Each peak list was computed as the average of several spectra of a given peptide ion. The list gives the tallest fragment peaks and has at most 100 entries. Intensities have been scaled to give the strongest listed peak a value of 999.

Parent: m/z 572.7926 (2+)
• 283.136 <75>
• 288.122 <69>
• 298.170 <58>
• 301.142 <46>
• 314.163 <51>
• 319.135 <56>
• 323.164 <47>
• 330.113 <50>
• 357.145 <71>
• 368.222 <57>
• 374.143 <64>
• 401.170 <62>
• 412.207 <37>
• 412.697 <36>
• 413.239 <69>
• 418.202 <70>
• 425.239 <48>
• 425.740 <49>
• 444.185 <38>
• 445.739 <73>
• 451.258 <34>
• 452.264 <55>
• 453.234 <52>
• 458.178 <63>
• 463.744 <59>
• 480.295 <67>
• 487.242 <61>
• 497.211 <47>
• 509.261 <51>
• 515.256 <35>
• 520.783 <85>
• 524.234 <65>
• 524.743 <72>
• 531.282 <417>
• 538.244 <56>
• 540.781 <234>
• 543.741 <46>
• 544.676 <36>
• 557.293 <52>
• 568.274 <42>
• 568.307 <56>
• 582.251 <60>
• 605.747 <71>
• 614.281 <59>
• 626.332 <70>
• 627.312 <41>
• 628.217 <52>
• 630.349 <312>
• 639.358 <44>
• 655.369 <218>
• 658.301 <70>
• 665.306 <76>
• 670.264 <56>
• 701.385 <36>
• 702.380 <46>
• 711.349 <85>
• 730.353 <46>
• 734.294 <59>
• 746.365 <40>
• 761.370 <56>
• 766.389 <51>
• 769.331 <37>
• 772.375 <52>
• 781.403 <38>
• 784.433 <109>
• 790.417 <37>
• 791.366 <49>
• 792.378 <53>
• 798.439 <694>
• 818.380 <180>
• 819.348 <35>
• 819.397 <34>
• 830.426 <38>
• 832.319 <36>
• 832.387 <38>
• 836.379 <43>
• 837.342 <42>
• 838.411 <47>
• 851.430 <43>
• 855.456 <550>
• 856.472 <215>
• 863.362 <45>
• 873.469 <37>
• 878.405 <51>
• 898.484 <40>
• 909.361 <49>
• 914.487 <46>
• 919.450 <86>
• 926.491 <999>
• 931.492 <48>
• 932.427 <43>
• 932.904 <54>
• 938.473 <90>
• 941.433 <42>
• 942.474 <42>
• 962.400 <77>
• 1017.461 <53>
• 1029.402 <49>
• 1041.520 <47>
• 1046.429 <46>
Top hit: AM[Oxidation]AGPAVLNER (confidence 99%)
Formula: C47H81N15O16S; Intensity explained: 44%; Bond coverage: 7 of 10; Order not fixed by the main ion series: A1-M2, N9-R11
Peak annotations:
| m/z | ion |
|---|---|
| 283.136 | b4-CH4SO |
| 401.170 | y3-NH3 |
| 418.202 | y3 |
| 444.185 | b5 |
| 497.211 | b6-H2O |
| 531.282 | y4 |
| 540.781 | precursor-CH4SO^2 |
| 630.349 | y5 |
| 701.385 | y6 |
| 781.403 | y7-NH3 |
| 798.439 | y7 |
| 855.456 | y8 |
| 856.472 | y8 iso1 |
| 926.491 | y9 |

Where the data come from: This sample is of Zea mays origin. For these spectra the fragmentation method was CID.